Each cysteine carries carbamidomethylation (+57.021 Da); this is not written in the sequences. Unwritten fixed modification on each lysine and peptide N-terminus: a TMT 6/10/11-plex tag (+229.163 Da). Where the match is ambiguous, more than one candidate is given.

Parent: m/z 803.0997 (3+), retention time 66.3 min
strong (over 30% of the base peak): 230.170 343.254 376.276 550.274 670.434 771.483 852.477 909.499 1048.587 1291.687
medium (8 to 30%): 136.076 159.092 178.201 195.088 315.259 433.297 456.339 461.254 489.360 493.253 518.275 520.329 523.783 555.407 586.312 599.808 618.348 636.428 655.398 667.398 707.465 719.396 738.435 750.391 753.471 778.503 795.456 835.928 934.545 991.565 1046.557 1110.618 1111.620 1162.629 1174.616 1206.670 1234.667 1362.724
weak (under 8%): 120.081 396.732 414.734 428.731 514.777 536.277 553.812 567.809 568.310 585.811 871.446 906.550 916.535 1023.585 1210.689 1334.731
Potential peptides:
  GAM[Oxidation]LTHENVVSNMAAFLK (prob. 0.99)
Modified residues: oxidation on M3 | Calculated mass: 2406.2805 Da | Precursor error: -1.3 ppm | Organism: Mus musculus | Measured neutral mass: 2406.277 Da | Order not shown by the fragments: G1-L4, N12-M13
Fragment matches:
- tag ion, 230.170
- y1, 376.276
- b8²⁺, 550.274
- y4, 707.465
- y5, 778.503
- y3, 636.428
- y2, 489.360
- b7²⁺, 493.253
- b9²⁺, 599.808
- b5, 719.396
- y8 iso1, 1111.620
- b5-CH4SO, 655.398
- y8, 1110.618
- b4, 618.348
- b6²⁺, 428.731
- imm(F), 120.081
- y7, 1023.585
Further peaks fit a co-eluting peptide: IIVDTYGGWGAHGGGAFSGK, charge 3, m/z 803.43; its peaks: y2 433.297, b2 456.339, y3 520.329, b3 555.407, y4 667.398, b4 670.434, y5 738.435, b5 771.483, y6 795.456, y7 852.477, y8 909.499, b6 934.545, b7 991.565, y9 1046.557, b8 1048.587, y11 1174.616, b9 1234.667, b10 1291.687, b11 1362.724

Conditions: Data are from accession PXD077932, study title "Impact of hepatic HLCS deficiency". Organism(s): Mus musculus. Recorded for this sample: run type: fraction series; material: liver; genotype: Hlcs floxed; time: 24 h fasted; tmt mix: eGFP-injected control and iCre-injected Hlcs liver knockout; fraction: 12. For digestion, trypsin was used. Instrument used: Orbitrap Fusion Lumos. Fragmentation used: HCD.